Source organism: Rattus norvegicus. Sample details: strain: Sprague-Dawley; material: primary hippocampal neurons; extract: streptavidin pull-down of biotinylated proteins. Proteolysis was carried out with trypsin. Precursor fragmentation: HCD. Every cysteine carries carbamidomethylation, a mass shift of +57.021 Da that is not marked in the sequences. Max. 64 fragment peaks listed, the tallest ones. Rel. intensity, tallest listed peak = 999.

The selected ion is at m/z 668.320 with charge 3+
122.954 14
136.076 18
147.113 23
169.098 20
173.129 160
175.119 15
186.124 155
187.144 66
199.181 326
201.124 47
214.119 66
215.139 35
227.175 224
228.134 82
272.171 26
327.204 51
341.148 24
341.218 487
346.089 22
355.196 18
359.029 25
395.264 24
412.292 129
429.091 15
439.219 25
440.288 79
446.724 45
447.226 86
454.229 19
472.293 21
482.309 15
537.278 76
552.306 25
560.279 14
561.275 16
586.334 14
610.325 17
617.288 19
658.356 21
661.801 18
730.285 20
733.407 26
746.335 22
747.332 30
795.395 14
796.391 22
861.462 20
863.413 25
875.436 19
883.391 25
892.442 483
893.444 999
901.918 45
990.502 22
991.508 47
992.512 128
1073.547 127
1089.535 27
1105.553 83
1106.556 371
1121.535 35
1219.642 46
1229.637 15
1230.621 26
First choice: SLDDDLDGVPLDAAEDSKK
ID confidence: 90%
Intensity explained: 10% | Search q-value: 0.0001
Assignments:
173.129  a2
1073.547  y10
537.278  y10 2+
201.124  b2
901.918  y17 2+
863.413  y8
147.113  y1
1229.637  y12